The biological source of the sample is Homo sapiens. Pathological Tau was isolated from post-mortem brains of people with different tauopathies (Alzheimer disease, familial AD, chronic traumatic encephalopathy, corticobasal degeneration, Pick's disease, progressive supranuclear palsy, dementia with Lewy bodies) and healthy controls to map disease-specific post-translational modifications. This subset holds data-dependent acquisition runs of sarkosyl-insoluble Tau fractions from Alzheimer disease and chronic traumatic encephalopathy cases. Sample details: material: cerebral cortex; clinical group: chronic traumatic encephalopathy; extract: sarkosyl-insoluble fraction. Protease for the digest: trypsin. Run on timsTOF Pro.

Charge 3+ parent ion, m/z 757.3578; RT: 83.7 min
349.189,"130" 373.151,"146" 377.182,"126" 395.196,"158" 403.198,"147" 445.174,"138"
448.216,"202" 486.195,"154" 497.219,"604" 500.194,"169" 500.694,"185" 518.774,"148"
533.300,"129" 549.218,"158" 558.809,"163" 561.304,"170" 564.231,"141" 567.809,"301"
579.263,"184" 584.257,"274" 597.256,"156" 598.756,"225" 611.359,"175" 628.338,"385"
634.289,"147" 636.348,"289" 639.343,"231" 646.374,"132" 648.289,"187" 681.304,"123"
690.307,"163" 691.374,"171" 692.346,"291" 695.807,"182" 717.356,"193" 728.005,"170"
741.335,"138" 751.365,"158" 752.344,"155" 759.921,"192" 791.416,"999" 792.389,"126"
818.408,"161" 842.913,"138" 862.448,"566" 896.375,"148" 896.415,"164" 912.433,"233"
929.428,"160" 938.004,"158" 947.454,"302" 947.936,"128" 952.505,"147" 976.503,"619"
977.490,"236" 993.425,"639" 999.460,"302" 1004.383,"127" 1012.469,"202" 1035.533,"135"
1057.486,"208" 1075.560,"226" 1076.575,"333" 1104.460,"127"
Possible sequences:
1. ASAFALQEQPVVNAVIDDTTK with an iron(III) ion in place of three protons (+52.911 Da); the site is not settled, very likely
Assigned peaks:
m/z 349.189: a4
m/z 377.182: b4
m/z 448.216: b5
m/z 561.304: b6
m/z 579.263: y5
m/z 636.348: y12 2+
m/z 691.374: y13-H2O 2+
m/z 692.346: y6
m/z 791.416: y7
m/z 862.448: y8
m/z 947.454: y17 2+
m/z 976.503: y9
m/z 1012.469: y18-NH3 2+
m/z 1075.560: y10